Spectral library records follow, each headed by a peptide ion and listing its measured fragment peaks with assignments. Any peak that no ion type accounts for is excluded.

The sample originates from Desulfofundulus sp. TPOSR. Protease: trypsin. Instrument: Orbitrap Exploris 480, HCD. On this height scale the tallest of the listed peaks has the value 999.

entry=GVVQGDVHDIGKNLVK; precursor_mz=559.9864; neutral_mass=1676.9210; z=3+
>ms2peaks
m/z:101.071; h:66; label:immonium Q
m/z:110.072; h:57; label:immonium H
m/z:129.103; h:999; label:a2
m/z:130.087; h:58; label:y1-NH3
m/z:147.113; h:131; label:y1
m/z:157.098; h:351; label:b2
m/z:228.135; h:204; label:int. VQ
m/z:246.183; h:78; label:y2
m/z:256.167; h:111; label:b3
m/z:301.117; h:30; label:int. QGD
m/z:400.188; h:45; label:int. VQGD
m/z:409.185; h:30; label:int. GDVH
m/z:473.312; h:34; label:y4
m/z:507.954; h:51; label:y14^3
m/z:512.306; h:162; label:y9^2
m/z:561.838; h:165; label:y10^2
m/z:619.359; h:42; label:y11^2
m/z:647.863; h:649; label:y12^2
m/z:658.430; h:120; label:y6
m/z:702.886; h:239; label:y13-H2O^2
m/z:703.381; h:724; label:y13-NH3^2
m/z:711.892; h:314; label:y13^2
m/z:761.428; h:485; label:y14^2
m/z:771.523; h:106; label:y7
m/z:886.543; h:164; label:y8
m/z:1023.598; h:99; label:y9
m/z:1294.729; h:43; label:y12
Est. probability: 0.99

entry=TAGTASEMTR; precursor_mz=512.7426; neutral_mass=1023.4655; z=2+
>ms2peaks
m/z:101.071; h:77; label:int. AG-CO
m/z:129.066; h:12; label:int. AG
m/z:131.082; h:29; label:int. GT-CO
m/z:141.066; h:12; label:int. GT-H2O
m/z:145.098; h:762; label:a2
m/z:155.082; h:11; label:b2-H2O
m/z:158.092; h:10; label:y1-NH3
m/z:159.077; h:48; label:int. GT
m/z:173.093; h:385; label:b2
m/z:175.120; h:62; label:y1
m/z:212.104; h:65; label:b3-H2O
m/z:230.115; h:110; label:b3
m/z:259.139; h:18; label:y2-NH3
m/z:276.168; h:25; label:y2
m/z:303.167; h:11; label:a4
m/z:313.153; h:36; label:b4-H2O
m/z:331.164; h:29; label:b4
m/z:384.190; h:27; label:b5-H2O
m/z:389.184; h:54; label:y7-H2O^2
m/z:407.209; h:76; label:y3
m/z:417.694; h:148; label:y8-H2O^2
m/z:453.214; h:72; label:y9-H2O^2
m/z:503.736; h:45; label:parent-H2O^2
m/z:536.252; h:84; label:y4
m/z:605.275; h:10; label:y5-H2O
m/z:623.285; h:361; label:y5
m/z:676.309; h:12; label:y6-H2O
m/z:677.299; h:10; label:y6-NH3
m/z:694.322; h:427; label:y6
m/z:795.371; h:172; label:y7
m/z:834.382; h:142; label:y8-H2O
m/z:852.392; h:999; label:y8
m/z:923.429; h:109; label:y9
Est. probability: 0.99